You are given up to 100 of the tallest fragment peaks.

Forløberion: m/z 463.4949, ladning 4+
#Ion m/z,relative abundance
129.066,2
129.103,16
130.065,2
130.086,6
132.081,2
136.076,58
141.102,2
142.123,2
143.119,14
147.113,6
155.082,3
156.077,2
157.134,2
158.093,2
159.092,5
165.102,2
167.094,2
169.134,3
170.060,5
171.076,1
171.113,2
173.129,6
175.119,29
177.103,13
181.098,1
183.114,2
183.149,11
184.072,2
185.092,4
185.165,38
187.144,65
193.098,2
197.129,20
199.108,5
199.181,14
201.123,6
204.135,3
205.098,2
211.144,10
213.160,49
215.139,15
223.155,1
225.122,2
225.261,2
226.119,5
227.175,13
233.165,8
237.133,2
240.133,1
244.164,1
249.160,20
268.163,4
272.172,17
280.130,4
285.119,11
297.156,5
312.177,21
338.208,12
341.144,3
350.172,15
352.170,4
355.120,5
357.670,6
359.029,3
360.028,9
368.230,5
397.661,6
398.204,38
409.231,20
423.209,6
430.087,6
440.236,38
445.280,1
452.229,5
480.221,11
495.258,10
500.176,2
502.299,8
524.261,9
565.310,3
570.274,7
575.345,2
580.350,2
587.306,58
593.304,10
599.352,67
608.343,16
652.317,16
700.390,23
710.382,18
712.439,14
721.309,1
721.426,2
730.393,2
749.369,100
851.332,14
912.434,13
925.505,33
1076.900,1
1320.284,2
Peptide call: QQQDYYLSILGPANIK
Confidence: 50%
Observed mass: 1849.950 Da
Fragment ions: 147.113 (y1); 445.280 (y4); 599.352 (y6); 712.439 (y7); 129.103 (y1-H2O); 130.086 (y1-NH3); 136.076 (imm Y)

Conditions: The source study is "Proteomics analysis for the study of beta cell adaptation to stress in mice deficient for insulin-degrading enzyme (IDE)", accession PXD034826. The sample was obtained from Mus musculus. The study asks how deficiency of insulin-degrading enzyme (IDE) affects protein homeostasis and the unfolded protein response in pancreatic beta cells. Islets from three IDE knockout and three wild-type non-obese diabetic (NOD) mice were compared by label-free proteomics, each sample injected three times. The sample: strain: NOD; material: pancreatic islets. The peptides come from proteins digested with trypsin. MS instrument: timsTOF. Fragment m/z values are singly charged equivalents where a charge could be assigned, and as recorded otherwise.